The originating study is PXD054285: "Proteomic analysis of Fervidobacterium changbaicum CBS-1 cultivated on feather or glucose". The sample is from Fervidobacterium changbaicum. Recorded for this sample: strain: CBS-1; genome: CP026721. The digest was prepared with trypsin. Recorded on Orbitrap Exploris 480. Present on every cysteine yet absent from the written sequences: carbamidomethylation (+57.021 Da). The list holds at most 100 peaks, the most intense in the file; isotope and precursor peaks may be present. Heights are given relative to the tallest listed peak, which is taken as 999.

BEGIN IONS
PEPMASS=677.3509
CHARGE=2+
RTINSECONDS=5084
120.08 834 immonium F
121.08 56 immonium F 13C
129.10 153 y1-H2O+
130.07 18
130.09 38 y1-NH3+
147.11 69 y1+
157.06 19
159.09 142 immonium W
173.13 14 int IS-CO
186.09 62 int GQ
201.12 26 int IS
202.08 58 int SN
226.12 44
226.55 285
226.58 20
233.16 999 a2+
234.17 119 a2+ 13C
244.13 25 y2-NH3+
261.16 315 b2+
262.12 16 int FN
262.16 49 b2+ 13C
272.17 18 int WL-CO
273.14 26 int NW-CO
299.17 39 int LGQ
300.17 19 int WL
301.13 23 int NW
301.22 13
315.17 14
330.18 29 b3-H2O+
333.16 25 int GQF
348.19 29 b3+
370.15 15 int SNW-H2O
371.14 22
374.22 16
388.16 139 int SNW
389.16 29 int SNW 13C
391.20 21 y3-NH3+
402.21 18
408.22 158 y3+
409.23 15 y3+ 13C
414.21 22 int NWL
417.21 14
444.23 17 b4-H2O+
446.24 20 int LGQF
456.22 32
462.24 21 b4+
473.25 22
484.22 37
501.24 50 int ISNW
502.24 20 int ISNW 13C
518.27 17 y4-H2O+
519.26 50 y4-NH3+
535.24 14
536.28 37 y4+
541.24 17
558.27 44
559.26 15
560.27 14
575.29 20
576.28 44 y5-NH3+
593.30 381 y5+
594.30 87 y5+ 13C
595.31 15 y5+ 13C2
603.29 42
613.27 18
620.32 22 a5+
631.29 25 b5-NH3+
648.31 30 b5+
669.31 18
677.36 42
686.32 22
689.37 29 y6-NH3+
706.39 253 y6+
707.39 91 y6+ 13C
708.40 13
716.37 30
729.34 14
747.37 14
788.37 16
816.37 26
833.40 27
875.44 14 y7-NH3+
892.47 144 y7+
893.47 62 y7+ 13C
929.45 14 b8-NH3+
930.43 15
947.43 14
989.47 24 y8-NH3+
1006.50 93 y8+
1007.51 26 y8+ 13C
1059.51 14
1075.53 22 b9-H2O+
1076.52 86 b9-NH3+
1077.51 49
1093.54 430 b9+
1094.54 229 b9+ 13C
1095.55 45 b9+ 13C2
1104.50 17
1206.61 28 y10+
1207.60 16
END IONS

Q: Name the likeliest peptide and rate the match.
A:
- FISNWLGQFNK | very high

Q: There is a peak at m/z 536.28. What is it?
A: Ion y4+ is the peak at m/z 536.28: the last 4 residues (QFNK), charge 1+.

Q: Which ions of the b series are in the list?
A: b2, b3, b4, b5 and b9.

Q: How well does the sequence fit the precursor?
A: Calculation gives m/z 677.3511, hence an error of -0.3 ppm.